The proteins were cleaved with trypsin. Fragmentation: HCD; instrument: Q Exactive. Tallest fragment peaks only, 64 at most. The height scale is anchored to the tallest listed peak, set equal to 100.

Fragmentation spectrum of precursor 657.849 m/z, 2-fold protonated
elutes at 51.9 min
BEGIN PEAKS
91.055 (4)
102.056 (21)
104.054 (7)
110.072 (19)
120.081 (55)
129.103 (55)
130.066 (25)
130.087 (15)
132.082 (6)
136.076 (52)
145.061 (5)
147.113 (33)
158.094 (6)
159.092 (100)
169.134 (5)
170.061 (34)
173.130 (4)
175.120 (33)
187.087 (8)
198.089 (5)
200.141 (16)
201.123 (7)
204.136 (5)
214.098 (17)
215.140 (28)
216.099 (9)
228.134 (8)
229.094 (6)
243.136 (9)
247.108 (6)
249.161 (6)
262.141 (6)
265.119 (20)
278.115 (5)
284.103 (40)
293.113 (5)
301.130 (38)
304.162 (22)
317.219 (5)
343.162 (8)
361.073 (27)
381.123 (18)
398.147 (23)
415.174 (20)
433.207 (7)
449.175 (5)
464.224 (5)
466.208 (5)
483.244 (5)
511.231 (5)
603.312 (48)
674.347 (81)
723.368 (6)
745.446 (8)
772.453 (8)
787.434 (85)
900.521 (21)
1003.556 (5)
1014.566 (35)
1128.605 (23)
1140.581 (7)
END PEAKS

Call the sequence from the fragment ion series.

Neutral mass 1313.683 Da (precursor m/z 657.849, 2+).

Reading from the C-terminal end, the y series starts at water plus a proton (19.018):
y1 175.120: +156.102 = R
y2 304.162: +129.042 = E
y3 433.207: +129.045 = E
y5 603.312: +170.105 = a gap that fits A + V, or G + L/I (order open)
y6 674.347: +71.035 = A
y7 787.434: +113.087 = L/I
y8 900.521: +113.087 = L/I
y9 1014.566: +114.045 = N
y10 1128.605: +114.039 = N
Mass difference, last y ion to MH+: 186.09 = W

The b ladder begins at 1.007 (a proton) and is read from the N-terminus:
b2 301.130: +300.123 = a gap that fits H + Y, or N + W (order open)
b3 415.174: +114.044 = N
b 1140.581: +725.407 = residues left unassigned
Whole peptide (MH+, less water) minus the last b ion: 156.10 = R

So far the sequence reads WNNLLA[170.105]EER, with masses in place of the unread parts. L stands for leucine or isoleucine, which have the same mass.

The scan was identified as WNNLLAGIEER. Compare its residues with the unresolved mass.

170.105 Da is GI, whose residues add up to 170.106.
The whole peptide comes to 1313.673 Da, against 1313.683 measured.

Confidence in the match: very high, 99%
Annotated peaks: immonium E at 102.06, y1-NH3 at 158.09, immonium W at 159.09, y1 at 175.12, int NL-CO at 200.14, int IE-CO at 215.14, int NL at 228.13, int NN at 229.09, int IE at 243.14, b2-NH3 at 284.10, b2 at 301.13, y2 at 304.16, b3-NH3 at 398.15, b3 at 415.17, y3 at 433.21, b4-NH3 at 511.23, y5 at 603.31, y6 at 674.35, y7 at 787.43, y8 at 900.52, y9 at 1014.57, y10 at 1128.61, b10 at 1140.58